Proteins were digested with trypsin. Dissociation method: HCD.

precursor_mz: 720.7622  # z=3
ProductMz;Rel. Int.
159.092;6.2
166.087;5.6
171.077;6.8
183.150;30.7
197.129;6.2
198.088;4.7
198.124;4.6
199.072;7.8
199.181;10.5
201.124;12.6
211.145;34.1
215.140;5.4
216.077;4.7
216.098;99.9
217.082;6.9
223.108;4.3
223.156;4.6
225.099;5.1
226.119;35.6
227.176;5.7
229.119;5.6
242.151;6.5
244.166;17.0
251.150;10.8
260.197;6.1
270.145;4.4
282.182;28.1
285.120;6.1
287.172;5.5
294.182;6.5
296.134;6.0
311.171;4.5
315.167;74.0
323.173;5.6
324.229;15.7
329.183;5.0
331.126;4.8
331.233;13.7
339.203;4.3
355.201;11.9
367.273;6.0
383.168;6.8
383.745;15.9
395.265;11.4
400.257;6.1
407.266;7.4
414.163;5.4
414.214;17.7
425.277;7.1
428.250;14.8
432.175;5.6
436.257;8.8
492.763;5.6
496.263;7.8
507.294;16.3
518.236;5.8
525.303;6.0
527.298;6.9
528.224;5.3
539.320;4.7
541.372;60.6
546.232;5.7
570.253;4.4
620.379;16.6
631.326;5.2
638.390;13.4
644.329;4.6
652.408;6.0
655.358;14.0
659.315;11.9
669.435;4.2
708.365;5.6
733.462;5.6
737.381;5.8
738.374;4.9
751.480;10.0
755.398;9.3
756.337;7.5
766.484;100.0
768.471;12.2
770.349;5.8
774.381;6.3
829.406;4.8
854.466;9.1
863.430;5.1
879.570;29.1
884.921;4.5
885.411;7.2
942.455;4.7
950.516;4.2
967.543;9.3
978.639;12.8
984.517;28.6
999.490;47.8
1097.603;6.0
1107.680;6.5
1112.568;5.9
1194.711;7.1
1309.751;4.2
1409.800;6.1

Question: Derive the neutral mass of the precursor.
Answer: The value is 2159.265 Da, the product of (m/z − 1.00728) and 3.

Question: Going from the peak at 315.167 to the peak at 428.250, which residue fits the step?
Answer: That is a gap of 113.083, so it matches leucine or isoleucine (L/I) (residue mass 113.084).

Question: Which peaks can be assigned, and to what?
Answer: 766.484 -> y7, 216.098 -> b2, 315.167 -> b3, 541.372 -> y5, 226.119 -> internal-PQ, 211.145 -> internal-LP, 183.150 -> internal-LP-28, 879.570 -> y8, 282.182 -> internal-PIA, 620.379 -> b6-18, 507.294 -> b5-18, 383.745 -> y7(2+), 324.229 -> internal-LPI, 428.250 -> b4, 331.233 -> y3, 638.390 -> b6, 978.639 -> y9, 201.124 -> internal-EV-28, 395.265 -> internal-PIAI, 199.181 -> internal-II-28, 751.480 -> b7, 436.257 -> internal-LPQP, 199.072 -> b2-17, 425.277 -> internal-PIIT, 1194.711 -> y11, 217.082 -> internal-SE, 1107.680 -> y10, 197.129 -> internal-IT-18, 260.197 -> y2, 400.257 -> a4, 1409.800 -> y13, 525.303 -> b5, 652.408 -> y6-17, 227.176 -> internal-II, 323.173 -> internal-PQP, 229.119 -> internal-EV, 733.462 -> b7-18, 432.175 -> internal-TNSE, 287.172 -> a3, 215.140 -> internal-IT, 329.183 -> internal-ITN, 331.126 -> internal-NSE, 198.088 -> b2-18, 539.320 -> internal-PIITN, 198.124 -> internal-PQ-28, 311.171 -> internal-ITN-18, 339.203 -> internal-LPQ, 669.435 -> y6

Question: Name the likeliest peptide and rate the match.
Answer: TNVLPIITNSEVLPQPIAIK (confident)

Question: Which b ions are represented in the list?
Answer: b2, b3, b4, b5, b6 and b7.